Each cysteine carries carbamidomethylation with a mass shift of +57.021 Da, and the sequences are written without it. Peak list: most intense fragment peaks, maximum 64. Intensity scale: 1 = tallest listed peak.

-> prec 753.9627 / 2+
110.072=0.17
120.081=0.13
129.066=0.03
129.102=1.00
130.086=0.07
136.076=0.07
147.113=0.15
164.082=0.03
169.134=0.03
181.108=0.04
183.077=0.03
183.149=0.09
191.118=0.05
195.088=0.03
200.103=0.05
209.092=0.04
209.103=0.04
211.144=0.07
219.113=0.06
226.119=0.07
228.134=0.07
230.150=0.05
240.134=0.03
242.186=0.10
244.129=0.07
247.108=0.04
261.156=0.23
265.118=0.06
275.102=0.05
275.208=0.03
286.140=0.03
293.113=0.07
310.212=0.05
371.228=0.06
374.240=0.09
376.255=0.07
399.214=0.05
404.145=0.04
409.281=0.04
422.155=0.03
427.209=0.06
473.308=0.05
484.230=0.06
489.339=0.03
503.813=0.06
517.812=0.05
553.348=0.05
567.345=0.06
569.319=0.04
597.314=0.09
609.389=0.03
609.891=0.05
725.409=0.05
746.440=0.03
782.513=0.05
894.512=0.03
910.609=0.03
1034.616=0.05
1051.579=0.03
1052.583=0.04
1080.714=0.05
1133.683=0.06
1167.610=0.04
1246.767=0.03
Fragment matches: 147.113 [y1+] | 261.156 [y2+] | 374.240 [y3+] | 473.308 [y4+] | 782.513 [y7+] | 910.609 [y8+] | 1080.714 [y10+] | 609.389 [y11++] | 219.113 [b2+] | 427.209 [b4+] | 484.230 [b5+] | 597.314 [b6+] | 725.409 [b7+] | 1034.616 [b10+] | 517.812 [b10++] | 1133.683 [b11+] | 567.345 [b11++] | 1246.767 [b12+] | 129.102 [y1-H2O+] | 130.086 [y1-NH3+] | 244.129 [y2-NH3+] | 191.118 [a2+] | 399.214 [a4+] | 569.319 [a6+] | 310.212 [PIV internal] | 409.281 [PIVV internal] | 110.072 [H immonium] | 120.081 [F immonium] | 609.891 [y11++ isotope]
Ranked matches:
- AFAHGLKPIVVINK, probability 0.99
Mods: none | Theoretical neutral mass: 1505.9082 Da | Cleavages seen: 10 of 13 | Protein match: Large ribosomal subunit assembly factor BipA (bipA, B6EGQ8) | Position in protein: 120-133 | Observed mass: 1505.911 Da
Likely interfering peptide: LKEYEVQAQDGTFEQITKK/3 at m/z 752.39, with 242.186 [b2+] | 275.208 [y2+] | 371.228 [b3+] | 376.255 [y3+] | 489.339 [y4+] | 746.440 [y6+] | 1051.579 [y9+]

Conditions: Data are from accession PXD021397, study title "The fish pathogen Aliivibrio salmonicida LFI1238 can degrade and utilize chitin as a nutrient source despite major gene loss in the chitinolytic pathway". The analysed material came from Aliivibrio salmonicida LFI1238. Digestion was done with trypsin. Fragmentation: HCD; instrument: Q Exactive.